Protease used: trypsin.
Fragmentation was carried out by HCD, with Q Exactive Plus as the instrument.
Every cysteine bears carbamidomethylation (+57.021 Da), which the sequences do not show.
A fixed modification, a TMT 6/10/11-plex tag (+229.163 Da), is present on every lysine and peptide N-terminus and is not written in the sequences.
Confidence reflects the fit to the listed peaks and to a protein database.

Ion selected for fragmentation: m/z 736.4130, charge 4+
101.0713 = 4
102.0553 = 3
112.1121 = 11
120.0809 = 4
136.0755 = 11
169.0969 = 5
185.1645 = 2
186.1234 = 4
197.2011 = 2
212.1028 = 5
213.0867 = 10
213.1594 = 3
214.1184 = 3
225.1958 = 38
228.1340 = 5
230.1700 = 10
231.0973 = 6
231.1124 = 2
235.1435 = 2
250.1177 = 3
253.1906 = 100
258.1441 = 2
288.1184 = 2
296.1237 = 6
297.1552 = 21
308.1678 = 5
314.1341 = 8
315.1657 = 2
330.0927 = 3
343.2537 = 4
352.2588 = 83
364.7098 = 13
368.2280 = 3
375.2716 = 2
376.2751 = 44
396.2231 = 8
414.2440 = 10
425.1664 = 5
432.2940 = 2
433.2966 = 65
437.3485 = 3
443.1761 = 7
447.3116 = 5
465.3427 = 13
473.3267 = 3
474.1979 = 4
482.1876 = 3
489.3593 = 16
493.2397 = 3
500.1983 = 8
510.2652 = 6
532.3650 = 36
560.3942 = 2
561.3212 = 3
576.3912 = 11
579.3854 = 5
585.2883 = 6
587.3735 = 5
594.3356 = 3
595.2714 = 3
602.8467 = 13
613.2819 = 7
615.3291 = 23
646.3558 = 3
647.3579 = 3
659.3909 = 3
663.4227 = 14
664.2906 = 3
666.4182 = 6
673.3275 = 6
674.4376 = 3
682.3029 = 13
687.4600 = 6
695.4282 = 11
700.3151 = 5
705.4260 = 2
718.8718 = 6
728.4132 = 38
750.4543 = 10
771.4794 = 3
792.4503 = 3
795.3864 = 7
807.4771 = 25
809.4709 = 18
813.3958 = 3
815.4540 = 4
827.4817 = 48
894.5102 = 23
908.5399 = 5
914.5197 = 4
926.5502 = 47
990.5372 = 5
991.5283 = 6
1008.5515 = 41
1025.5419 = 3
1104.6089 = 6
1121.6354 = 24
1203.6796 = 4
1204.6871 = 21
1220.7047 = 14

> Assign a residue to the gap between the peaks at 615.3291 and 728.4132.
Measured gap 113.0841 versus residue mass 113.0841: a match to leucine or isoleucine (L/I).

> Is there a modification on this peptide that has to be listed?
No.

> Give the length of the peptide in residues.
Peptide length = 24 residues.

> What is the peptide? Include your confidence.
AANELVVPDTEGLSIPAQVNYVGK - very high, 99%

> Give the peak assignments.
376.2751: y1 | 433.2966: y2 | 532.3650: y3 | 695.4282: y4 | 809.4709: y5 | 908.5399: y6 | 1204.6871: y9 | 602.8467: y9²⁺ | 659.3909: y10²⁺ | 615.3291: b4 | 728.4132: b5 | 827.4817: b6 | 926.5502: b7 | 792.4503: y5-NH3 | 594.3356: y9-NH3²⁺ | 258.1441: int. GLS | 288.1184: int. TEG | 296.1237: int. PDT-H2O | 297.1552: int. PAQ | 314.1341: int. PDT | 396.2231: int. PAQV | 443.1761: int. PDTE | 500.1983: int. PDTEG | 510.2652: int. PAQVN | 613.2819: int. PDTEGL | 673.3275: int. PAQVNY | 101.0713: imm. Q | 102.0553: imm. E | 136.0755: imm. Y | 230.1700: cleaved tag

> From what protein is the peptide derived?
Peptidase M16 (E8L03_09480, A0ABX6NEW2), residues 785 to 808 (not unique: other genes encoding it, 1).